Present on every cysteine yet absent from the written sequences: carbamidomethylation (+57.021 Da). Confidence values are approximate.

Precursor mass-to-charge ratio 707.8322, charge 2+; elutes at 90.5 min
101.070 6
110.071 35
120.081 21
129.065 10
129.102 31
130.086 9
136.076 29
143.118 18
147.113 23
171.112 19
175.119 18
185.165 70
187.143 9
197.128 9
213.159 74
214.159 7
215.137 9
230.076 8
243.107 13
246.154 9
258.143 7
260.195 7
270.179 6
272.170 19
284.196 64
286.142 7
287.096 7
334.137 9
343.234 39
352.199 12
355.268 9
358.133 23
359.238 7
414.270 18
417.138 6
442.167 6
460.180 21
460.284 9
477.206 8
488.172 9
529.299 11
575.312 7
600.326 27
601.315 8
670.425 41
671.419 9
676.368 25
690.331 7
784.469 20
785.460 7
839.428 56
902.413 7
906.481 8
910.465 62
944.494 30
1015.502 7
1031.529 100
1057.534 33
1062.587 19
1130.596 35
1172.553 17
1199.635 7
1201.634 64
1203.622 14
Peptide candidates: {"AGNDFAYFDAPVK": "99%"}
Modifications: none
Formula: C66H91N15O20
Theoretical neutral mass: 1413.6565 Da
Neutral mass: 1413.650 Da
Matched peaks:
a2 101.07
imm(F) 120.08
b2 129.07
y1-H2O 129.10
y1-NH3 130.09
imm(Y) 136.08
y1 147.11
b3 243.11
GND internal 287.10
DFA internal 334.14
y3 343.23
b4 358.13
y4 414.27
b5-NH3 488.17
y5 529.30
y6 676.37
y7 839.43
y8 910.47
y9 1057.53
y10 1172.55

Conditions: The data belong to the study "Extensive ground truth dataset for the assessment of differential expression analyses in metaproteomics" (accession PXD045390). Cleavage enzyme: trypsin. Acquisition details: instrument Orbitrap Exploris 480, fragmentation HCD.